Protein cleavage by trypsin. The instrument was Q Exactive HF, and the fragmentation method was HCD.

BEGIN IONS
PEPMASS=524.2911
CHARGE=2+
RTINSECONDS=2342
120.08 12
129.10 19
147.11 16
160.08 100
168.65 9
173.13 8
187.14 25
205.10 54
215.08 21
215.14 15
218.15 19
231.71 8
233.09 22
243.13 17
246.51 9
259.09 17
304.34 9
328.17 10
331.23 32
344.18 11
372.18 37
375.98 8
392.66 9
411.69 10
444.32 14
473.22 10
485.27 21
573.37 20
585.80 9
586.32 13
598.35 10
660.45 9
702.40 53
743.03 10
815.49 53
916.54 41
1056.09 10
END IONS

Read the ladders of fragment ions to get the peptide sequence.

Precursor: m/z 524.2911; charge: 2+; neutral mass: 1046.568 Da.

y series, C-terminal residue first, counted from water plus a proton (19.018):
y1 147.11: +128.09 = K
y2 218.15: +71.04 = A
y3 331.23: +113.08 = L/I
y4 444.32: +113.09 = L/I
y5 573.37: +129.05 = E
y6 702.40: +129.03 = E
y7 815.49: +113.09 = L/I
y8 916.54: +101.05 = T
From the final y ion to the full peptide (MH+): 131.03 = M

The match is MTLEEILAK (calculated mass 1046.568 Da). Telling L from I takes more than these masses.

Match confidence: very high
Peak annotations: 129.10 y1-H2O; 147.11 y1; 187.14 TL-CO internal; 205.10 a2; 215.08 b2-H2O; 215.14 TL internal; 218.15 y2; 233.09 b2; 243.13 LE internal; 259.09 EE internal; 328.17 b3-H2O; 331.23 y3; 344.18 TLE internal; 372.18 LEE internal; 444.32 y4; 473.22 TLEE internal; 573.37 y5; 702.40 y6; 815.49 y7; 916.54 y8